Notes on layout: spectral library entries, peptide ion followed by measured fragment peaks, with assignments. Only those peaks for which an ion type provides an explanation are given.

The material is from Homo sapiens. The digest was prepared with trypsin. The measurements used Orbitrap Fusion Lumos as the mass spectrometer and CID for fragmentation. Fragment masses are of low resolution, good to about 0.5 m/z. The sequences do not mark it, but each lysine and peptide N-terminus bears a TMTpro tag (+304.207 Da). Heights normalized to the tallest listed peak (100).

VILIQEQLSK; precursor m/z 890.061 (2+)
	404.33=68 (b1)
	451.35=93 (y1)
	517.44=51 (b2)
	538.45=45 (y2)
	630.52=62 (b3)
	651.48=31 (y3)
	743.57=66 (b4)
	779.57=33 (y4)
	871.75=74 (b5)
	881.02=100 (precursor-H2O++)
	1036.57=78 (y6)
	1037.61=34 (y6 isotope)
	1128.81=40 (b7)
	1149.68=54 (y7)
	1241.78=35 (b8)
	1262.74=52 (y8)
	1263.71=27 (y8 isotope)
	1328.78=42 (b9)
	1375.82=69 (y9)
	1376.76=42 (y9 isotope)
Certainty: 0.99

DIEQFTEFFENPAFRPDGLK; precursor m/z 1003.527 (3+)
	420.33=14 (b1)
	451.36=21 (y1)
	621.50=36 (y3)
	790.37=12 (b4)
	796.38=16 (b10++)
	833.54=15 (y5)
	921.71=12 (y13++)
	986.40=12 (y14++)
	1167.55=18 (b7)
	1168.64=13 (b7 isotope)
	1194.96=100 (b17++)
	1304.89=11 (y9)
	1314.78=12 (b8)
	1418.93=26 (y10)
	1419.81=13 (y10 isotope)
	1590.76=10 (b10)
Certainty: 0.99